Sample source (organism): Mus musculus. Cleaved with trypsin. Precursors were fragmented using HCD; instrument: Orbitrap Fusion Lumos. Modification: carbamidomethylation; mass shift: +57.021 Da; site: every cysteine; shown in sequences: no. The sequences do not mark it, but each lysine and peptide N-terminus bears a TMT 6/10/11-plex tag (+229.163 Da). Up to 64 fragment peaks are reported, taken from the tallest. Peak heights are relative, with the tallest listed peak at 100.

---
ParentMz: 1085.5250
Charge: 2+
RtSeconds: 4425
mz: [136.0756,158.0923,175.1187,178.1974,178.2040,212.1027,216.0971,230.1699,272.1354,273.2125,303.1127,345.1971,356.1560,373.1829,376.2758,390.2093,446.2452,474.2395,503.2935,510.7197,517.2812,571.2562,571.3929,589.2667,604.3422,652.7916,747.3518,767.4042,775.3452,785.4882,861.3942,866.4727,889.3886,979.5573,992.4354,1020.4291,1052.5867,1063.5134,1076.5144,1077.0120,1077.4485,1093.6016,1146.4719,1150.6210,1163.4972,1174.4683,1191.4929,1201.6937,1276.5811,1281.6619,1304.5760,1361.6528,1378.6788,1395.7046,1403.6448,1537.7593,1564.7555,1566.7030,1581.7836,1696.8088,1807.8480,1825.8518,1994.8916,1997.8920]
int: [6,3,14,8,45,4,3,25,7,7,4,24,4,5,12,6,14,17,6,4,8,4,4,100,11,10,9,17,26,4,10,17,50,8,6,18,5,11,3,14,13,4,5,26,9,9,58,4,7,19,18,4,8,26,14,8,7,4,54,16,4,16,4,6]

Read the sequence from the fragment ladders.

For the precursor at m/z 1085.5250 in charge state 2+, the neutral mass is 2169.035 Da.

y series from the C-terminal end, starting value H2O + H+ (19.018):
y1 175.1187: +156.1009 = R
y3 390.2093: +215.0906 = perhaps N + T, or Q + S (order unknown)
y4 503.2935: +113.0842 = L/I
y5 604.3422: +101.0487 = T
y6 767.4042: +163.0620 = Y
y7 866.4727: +99.0685 = V
y8 979.5573: +113.0846 = L/I
y9 1093.6016: +114.0443 = N
y10 1150.6210: +57.0194 = G
y11 1281.6619: +131.0409 = M
y12 1395.7046: +114.0427 = N
y13 1581.7836: +186.0790 = W
y14 1696.8088: +115.0252 = D
y15 1825.8518: +129.0430 = E
Taking the last y ion from MH+ leaves 344.19 = D with the terminal +229.16

Reading the b ions from the N-terminus, with a proton (1.007) as the start:
b1 345.1971: +344.1898 = D with the terminal +229.16
b2 474.2395: +129.0424 = E
b3 589.2667: +115.0272 = D
b4 775.3452: +186.0785 = W
b5 889.3886: +114.0434 = N
b6 1020.4291: +131.0405 = M
b7 1077.4485: +57.0194 = G
b8 1191.4929: +114.0444 = N
b9 1304.5760: +113.0831 = L/I
b10 1403.6448: +99.0688 = V
b11 1566.7030: +163.0582 = Y

From these steps alone: DEDWNMGNLVYTL<gap 215.0906>R. Mass does not tell L from I, so L stands for either.

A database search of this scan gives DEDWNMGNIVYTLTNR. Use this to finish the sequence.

- TN: calculated 215.091, observed 215.0906
Calculated mass 2169.036 Da; observed 2169.035 Da.

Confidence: 99%
Assignments:
589.2667 b3+
1191.4929 b8+
1581.7836 y13+
889.3886 b5+
775.3452 b4+
1395.7046 y12+
1150.6210 y10+
230.1699 cleaved tag
345.1971 b1+
1281.6619 y11+
1020.4291 b6+
1304.5760 b9+
767.4042 y6+
866.4727 y7+
474.2395 b2+
1825.8518 y15+
1696.8088 y14+
1077.0120 precursor-NH3++
175.1187 y1+
446.2452 a2+
1403.6448 b10+
1077.4485 b7+
604.3422 y5+
861.3942 a5+
1163.4972 a8+
1174.4683 b8-NH3+
747.3518 a4+
979.5573 y8+
1378.6788 y12-NH3+
272.1354 y2-NH3+
1276.5811 a9+
1564.7555 y13-NH3+
992.4354 a6+
136.0756 Imm-Y
390.2093 y3+
503.2935 y4+
373.1829 y3-NH3+
1093.6016 y9+
1807.8480 y15-H2O+
571.2562 b3-H2O+
1566.7030 b11+
303.1127 int. NMG
158.0923 y1-NH3+
216.0971 int. TN
1076.5144 precursor-H2O++